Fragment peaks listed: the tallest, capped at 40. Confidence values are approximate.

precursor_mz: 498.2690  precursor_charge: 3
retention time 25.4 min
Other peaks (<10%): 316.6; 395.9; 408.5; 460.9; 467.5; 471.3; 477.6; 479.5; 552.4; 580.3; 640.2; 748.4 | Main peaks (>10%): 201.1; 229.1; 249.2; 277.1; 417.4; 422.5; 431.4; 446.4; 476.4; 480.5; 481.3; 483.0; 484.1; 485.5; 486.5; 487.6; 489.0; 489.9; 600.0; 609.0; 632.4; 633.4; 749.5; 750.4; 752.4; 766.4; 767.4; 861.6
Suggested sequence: YIIK(+57.02)NTAWQNGK [0.35]; another sequence or form [0.65]
Observed mass: 1491.785 Da
Fragment matches: 446.4 is y4, 632.4 is y5, 316.6 is y5 2+, 552.4 is y9 2+, 609.0 is y10 2+, 277.1 is b2, 395.9 is b6 2+, 861.6 is b7, 431.4 is b7 2+, 600.0 is y10-H2O 2+, 422.5 is b7-H2O 2+, 249.2 is a2, 633.4 is y5 isotope

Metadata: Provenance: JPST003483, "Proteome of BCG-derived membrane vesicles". Organism: Mycobacterium tuberculosis variant bovis BCG. Sample conditions: strain: BCG; material: membrane vesicles; extract: SDS-PAGE in-gel tryptic digest. Enzymatic digestion was performed using trypsin. Spectra were acquired on LTQ Orbitrap Velos Pro. Fragment m/z values are accurate only to about 0.5.